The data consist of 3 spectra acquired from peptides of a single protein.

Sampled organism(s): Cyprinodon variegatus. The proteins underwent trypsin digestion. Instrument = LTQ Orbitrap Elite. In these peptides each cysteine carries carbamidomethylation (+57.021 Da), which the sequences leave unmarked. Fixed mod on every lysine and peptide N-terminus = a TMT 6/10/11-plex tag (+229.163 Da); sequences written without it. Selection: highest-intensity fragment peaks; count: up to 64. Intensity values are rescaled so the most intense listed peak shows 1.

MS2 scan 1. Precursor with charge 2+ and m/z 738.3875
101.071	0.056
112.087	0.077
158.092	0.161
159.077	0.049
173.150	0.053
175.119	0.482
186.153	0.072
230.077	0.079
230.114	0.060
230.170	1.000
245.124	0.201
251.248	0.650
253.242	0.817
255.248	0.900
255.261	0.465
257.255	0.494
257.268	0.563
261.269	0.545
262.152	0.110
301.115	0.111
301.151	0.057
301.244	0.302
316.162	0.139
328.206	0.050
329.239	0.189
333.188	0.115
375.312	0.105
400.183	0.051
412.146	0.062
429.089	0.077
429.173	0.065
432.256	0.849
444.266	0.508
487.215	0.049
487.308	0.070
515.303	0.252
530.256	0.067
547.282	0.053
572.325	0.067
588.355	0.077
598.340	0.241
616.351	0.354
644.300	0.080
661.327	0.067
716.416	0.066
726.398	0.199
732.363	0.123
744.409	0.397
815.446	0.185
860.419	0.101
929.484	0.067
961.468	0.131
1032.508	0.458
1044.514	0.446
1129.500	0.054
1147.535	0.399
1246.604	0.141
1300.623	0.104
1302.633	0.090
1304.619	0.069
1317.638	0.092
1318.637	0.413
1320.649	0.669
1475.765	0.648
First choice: VDATQANDVASR, very strong
Labelled peaks: imm Q (101.071), imm R-NH3 (112.087), y1-NH3 (158.092), int AS (159.077), y1 (175.119), int ND (230.077), int TQ (230.114), whole tag (230.170), y2-NH3 (245.124), y2 (262.152), int AND (301.115), int ATQ (301.151), a1 (301.244), y3-NH3 (316.162), b1 (329.239), y3 (333.188), int ANDV (400.183), int QAND (429.173), y4 (432.256), b2 (444.266), a3 (487.308), b3 (515.303), y5-NH3 (530.256), y5 (547.282), a4 (588.355), b4-H2O (598.340), b4 (616.351), y6-NH3 (644.300), y6 (661.327), a5 (716.416), b5-H2O (726.398), y7 (732.363), b5 (744.409), b6 (815.446), y8 (860.419), b7 (929.484), y9 (961.468), y10 (1032.508), b8 (1044.514), y11 (1147.535), parent (1475.765)

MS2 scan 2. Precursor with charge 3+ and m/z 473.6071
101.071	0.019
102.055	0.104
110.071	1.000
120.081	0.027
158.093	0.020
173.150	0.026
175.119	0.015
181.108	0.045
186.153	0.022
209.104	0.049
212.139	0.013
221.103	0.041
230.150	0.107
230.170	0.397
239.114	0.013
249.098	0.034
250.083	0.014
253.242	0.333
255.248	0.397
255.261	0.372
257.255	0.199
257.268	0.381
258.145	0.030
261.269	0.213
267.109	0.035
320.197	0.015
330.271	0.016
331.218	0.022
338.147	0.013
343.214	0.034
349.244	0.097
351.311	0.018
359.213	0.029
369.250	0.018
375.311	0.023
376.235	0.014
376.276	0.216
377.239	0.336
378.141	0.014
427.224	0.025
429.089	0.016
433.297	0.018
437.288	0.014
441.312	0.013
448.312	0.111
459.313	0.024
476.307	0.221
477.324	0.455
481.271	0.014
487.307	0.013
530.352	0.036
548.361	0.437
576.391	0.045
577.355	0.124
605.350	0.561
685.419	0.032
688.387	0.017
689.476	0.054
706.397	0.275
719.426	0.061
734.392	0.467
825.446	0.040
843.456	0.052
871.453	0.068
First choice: FVEEHATK, very strong
Labelled peaks: imm E (102.055), imm H (110.071), imm F (120.081), int HA-CO (181.108), int HA (209.104), whole tag (230.170), int EH-CO (239.114), int EH-H2O (249.098), int EH (267.109), int EHA (338.147), y4(2+) (343.214), a1 (349.244), y1 (376.276), b1 (377.239), b5-H2O(2+) (427.224), a2 (448.312), y2-H2O (459.313), b2 (476.307), y2 (477.324), y3-H2O (530.352), y3 (548.361), a3 (577.355), b3 (605.350), y4 (685.419), a4 (706.397), b4 (734.392), a5 (843.456), b5 (871.453)

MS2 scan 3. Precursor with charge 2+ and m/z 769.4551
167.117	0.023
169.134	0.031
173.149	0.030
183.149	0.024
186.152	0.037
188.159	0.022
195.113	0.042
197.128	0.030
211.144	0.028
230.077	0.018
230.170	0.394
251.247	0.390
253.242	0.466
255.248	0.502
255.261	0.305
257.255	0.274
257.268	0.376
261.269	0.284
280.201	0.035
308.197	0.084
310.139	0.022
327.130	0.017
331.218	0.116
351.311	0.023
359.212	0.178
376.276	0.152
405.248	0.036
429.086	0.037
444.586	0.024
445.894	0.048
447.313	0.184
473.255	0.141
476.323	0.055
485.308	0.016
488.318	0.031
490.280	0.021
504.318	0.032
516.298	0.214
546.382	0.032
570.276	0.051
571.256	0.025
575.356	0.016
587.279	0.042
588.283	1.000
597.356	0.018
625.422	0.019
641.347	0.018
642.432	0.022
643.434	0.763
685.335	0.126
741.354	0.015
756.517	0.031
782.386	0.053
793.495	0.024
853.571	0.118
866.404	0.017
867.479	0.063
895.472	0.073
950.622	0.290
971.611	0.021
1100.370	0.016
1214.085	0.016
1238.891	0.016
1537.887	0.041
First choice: ENDPPIPVAK, very strong
Labelled peaks: int PP-CO (167.117), int PV-CO (169.134), int PI-CO (183.149), int PP (195.113), int PV (197.128), int PI (211.144), int ND (230.077), whole tag (230.170), int PPI (308.197), int DPP (310.139), int NDP (327.130), a1 (331.218), b1 (359.212), y1 (376.276), int PPIP (405.248), y2 (447.313), b2 (473.255), int PPIPV (504.318), y3 (546.382), b3-H2O (570.276), b3-NH3 (571.256), int PPIPVA (575.356), b3 (588.283), y4-H2O (625.422), y4 (643.434), b4 (685.335), y5 (756.517), b5 (782.386), y6 (853.571), a6 (867.479), b6 (895.472), y7 (950.622)

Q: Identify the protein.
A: Protein disulfide-isomerase A4 (A0A3Q2CL01).

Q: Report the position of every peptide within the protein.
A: ENDPPIPVAK (102-111), VDATQANDVASR (112-123), FVEEHATK (622-629).

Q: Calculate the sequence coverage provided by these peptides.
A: Coverage 5% (30/636 residues).